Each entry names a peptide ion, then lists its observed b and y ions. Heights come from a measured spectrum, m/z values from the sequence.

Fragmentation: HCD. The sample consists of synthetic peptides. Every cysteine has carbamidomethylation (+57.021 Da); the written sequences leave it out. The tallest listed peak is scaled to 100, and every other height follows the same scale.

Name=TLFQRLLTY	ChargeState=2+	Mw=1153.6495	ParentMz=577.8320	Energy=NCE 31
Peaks
(182.081 | 26) (y1),
(215.139 | 43) (b2),
(283.129 | 45) (y2),
(323.687 | 3) (b5(2+)),
(362.207 | 3) (b3),
(380.229 | 8) (b6(2+)),
(436.771 | 2) (b7(2+)),
(470.766 | 6) (y7(2+)),
(487.295 | 3) (b8(2+)),
(646.367 | 8) (b5),
(665.398 | 8) (y5),
(759.451 | 28) (b6),
(793.457 | 26) (y6),
(872.535 | 42) (b7),
(940.525 | 100) (y7),
(973.583 | 11) (b8),
(1053.609 | 4) (y8)

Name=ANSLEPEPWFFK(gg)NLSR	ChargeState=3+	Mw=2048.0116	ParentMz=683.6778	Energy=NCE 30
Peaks
(175.119 | 4) (y1),
(186.087 | 24) (b2),
(262.151 | 8) (y2),
(273.119 | 16) (b3),
(375.235 | 3) (y3),
(439.746 | 4) (y6(2+)),
(489.278 | 11) (y4),
(513.280 | 6) (y7(2+)),
(515.246 | 3) (b5),
(606.320 | 3) (y8(2+)),
(654.846 | 100) (y9(2+)),
(719.367 | 4) (y10(2+)),
(731.416 | 11) (y5),
(767.894 | 77) (y11(2+)),
(832.415 | 5) (y12(2+)),
(878.484 | 22) (y6),
(932.473 | 3) (y14(2+)),
(1025.553 | 28) (y7),
(1211.632 | 4) (y8),
(1308.685 | 22) (y9),
(1534.780 | 6) (y11)

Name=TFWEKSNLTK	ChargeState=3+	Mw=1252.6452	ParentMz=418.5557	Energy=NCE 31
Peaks
(147.113 | 46) (y1),
(248.160 | 48) (y2),
(249.123 | 24) (b2),
(345.711 | 8) (y6(2+)),
(361.245 | 12) (y3),
(410.232 | 8) (y7(2+)),
(435.203 | 1) (b3),
(475.287 | 13) (y4),
(503.272 | 100) (y8(2+)),
(562.320 | 76) (y5),
(576.806 | 23) (y9(2+)),
(690.414 | 85) (y6),
(819.457 | 72) (y7),
(1005.536 | 5) (y8)

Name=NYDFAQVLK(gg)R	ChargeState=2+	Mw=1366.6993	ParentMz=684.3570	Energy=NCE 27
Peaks
(175.119 | 30) (y1),
(278.114 | 95) (b2),
(379.238 | 1) (y5(2+)),
(393.140 | 72) (b3),
(414.756 | 3) (y6(2+)),
(417.257 | 33) (y2),
(488.290 | 8) (y7(2+)),
(530.341 | 65) (y3),
(540.209 | 21) (b4),
(545.804 | 15) (y8(2+)),
(611.246 | 19) (b5),
(627.336 | 32) (y9(2+)),
(629.409 | 60) (y4),
(739.305 | 10) (b6),
(757.468 | 81) (y5),
(828.505 | 95) (y6),
(838.373 | 10) (b7),
(951.457 | 3) (b8),
(975.573 | 63) (y7),
(1090.600 | 100) (y8),
(1193.595 | 4) (b9)

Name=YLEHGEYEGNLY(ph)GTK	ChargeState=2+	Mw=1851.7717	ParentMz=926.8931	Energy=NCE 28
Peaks
(147.113 | 22) (y1),
(277.155 | 25) (b2),
(305.182 | 28) (y3),
(543.256 | 39) (b4),
(548.212 | 14) (y4),
(600.278 | 12) (b5),
(661.296 | 11) (y5),
(724.298 | 100) (y12(2+)),
(729.320 | 14) (b6),
(788.819 | 11) (y13(2+)),
(832.360 | 42) (y7),
(845.361 | 12) (y14(2+)),
(961.403 | 22) (y8),
(1021.426 | 10) (b8),
(1078.448 | 8) (b9),
(1124.466 | 24) (y9),
(1305.575 | 11) (b11),
(1310.530 | 75) (y11),
(1447.589 | 9) (y12)

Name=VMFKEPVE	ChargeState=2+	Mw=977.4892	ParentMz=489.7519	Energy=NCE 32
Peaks
(148.060 | 49) (y1),
(231.116 | 35) (b2),
(247.129 | 15) (y2),
(301.163 | 4) (y5(2+)),
(344.182 | 100) (y3),
(366.691 | 6) (b6(2+)),
(473.224 | 19) (y4),
(506.280 | 4) (b4),
(601.319 | 34) (y5),
(635.322 | 25) (b5),
(748.388 | 100) (y6),
(879.428 | 19) (y7)

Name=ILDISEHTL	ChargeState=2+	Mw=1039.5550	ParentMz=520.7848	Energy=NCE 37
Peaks
(132.102 | 8) (y1),
(227.175 | 48) (b2),
(233.150 | 11) (y2),
(342.202 | 44) (b3),
(370.208 | 100) (y3),
(499.251 | 13) (y4),
(586.283 | 46) (y5),
(699.367 | 28) (y6),
(814.394 | 61) (y7),
(909.468 | 17) (b8),
(927.478 | 26) (y8)

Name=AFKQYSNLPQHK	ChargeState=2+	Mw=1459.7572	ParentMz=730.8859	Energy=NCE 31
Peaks
(147.113 | 7) (y1),
(219.113 | 9) (b2),
(284.172 | 38) (y2),
(347.208 | 11) (b3),
(363.184 | 11) (b6(2+)),
(412.230 | 3) (y3),
(475.266 | 36) (b4),
(509.283 | 100) (y4),
(557.786 | 6) (y9(2+)),
(621.833 | 72) (y10(2+)),
(638.330 | 12) (b5),
(657.833 | 8) (b11(2+)),
(695.367 | 14) (y11(2+)),
(725.362 | 5) (b6),
(736.410 | 11) (y6),
(823.442 | 53) (y7),
(839.405 | 3) (b7),
(952.489 | 18) (b8),
(986.505 | 87) (y8),
(1114.564 | 55) (y9),
(1177.600 | 10) (b10),
(1242.659 | 14) (y10),
(1314.659 | 3) (b11)

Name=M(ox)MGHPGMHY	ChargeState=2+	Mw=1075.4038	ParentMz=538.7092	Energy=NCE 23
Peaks
(182.081 | 21) (y1),
(279.083 | 23) (b2),
(319.140 | 17) (y2),
(336.105 | 7) (b3),
(399.671 | 8) (y7(2+)),
(448.172 | 83) (b8(2+)),
(473.164 | 69) (b4),
(507.202 | 73) (y4),
(604.255 | 100) (y5),
(758.278 | 18) (b7),
(798.335 | 57) (y7),
(895.337 | 7) (b8)

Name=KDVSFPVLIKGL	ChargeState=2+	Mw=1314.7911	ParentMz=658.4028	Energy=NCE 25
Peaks
(132.102 | 3) (y1),
(189.123 | 10) (y2),
(244.129 | 15) (b2),
(317.218 | 100) (y3),
(343.198 | 19) (b3),
(387.213 | 1) (b7(2+)),
(430.230 | 9) (b4),
(430.302 | 24) (y4),
(443.755 | 9) (b8(2+)),
(500.297 | 6) (b9(2+)),
(543.386 | 13) (y5),
(564.345 | 7) (b10(2+)),
(577.298 | 52) (b5),
(592.856 | 45) (b11(2+)),
(642.455 | 3) (y6),
(674.351 | 3) (b6),
(739.508 | 54) (y7),
(773.419 | 19) (b7),
(886.503 | 45) (b8),
(973.608 | 13) (y9),
(999.587 | 93) (b9),
(1072.677 | 10) (y10),
(1127.682 | 4) (b10),
(1187.703 | 21) (y11)

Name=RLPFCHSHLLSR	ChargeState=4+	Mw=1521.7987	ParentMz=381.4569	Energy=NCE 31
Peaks
(175.119 | 19) (y1),
(184.126 | 7) (b3(2+)),
(244.663 | 2) (y4(2+)),
(262.151 | 32) (y2),
(270.192 | 100) (b2),
(283.828 | 2) (y7(3+)),
(313.193 | 5) (y5(2+)),
(337.171 | 4) (y8(3+)),
(345.836 | 2) (b8(3+)),
(356.709 | 8) (y6(2+)),
(367.245 | 4) (b3),
(375.235 | 51) (y3),
(406.205 | 4) (b6(2+)),
(425.238 | 19) (y7(2+)),
(449.721 | 7) (b7(2+)),
(488.319 | 27) (y4),
(505.253 | 22) (y8(2+)),
(514.314 | 22) (b4),
(518.251 | 8) (b8(2+)),
(578.788 | 4) (y9(2+)),
(625.378 | 19) (y5),
(674.344 | 8) (b5),
(712.410 | 29) (y6),
(811.403 | 5) (b6),
(849.469 | 3) (y7),
(898.435 | 6) (b7)

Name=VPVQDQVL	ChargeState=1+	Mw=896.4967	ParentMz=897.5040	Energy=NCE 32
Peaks
(132.102 | 4) (y1),
(197.128 | 40) (b2),
(296.197 | 12) (b3),
(359.229 | 5) (y3),
(424.255 | 38) (b4),
(539.282 | 51) (b5),
(602.314 | 8) (y5),
(667.341 | 100) (b6),
(766.409 | 41) (b7),
(798.436 | 15) (y7)

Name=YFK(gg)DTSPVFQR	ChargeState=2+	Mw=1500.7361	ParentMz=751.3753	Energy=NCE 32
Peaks
(175.119 | 13) (y1),
(303.178 | 8) (y2),
(311.139 | 4) (b2),
(450.246 | 12) (y3),
(549.314 | 3) (y4),
(553.277 | 28) (b3),
(596.309 | 16) (y9(2+)),
(646.367 | 52) (y5),
(669.844 | 10) (y10(2+)),
(733.399 | 28) (y6),
(834.447 | 54) (y7),
(856.384 | 4) (b6),
(949.474 | 100) (y8),
(1191.612 | 39) (y9),
(1338.680 | 3) (y10)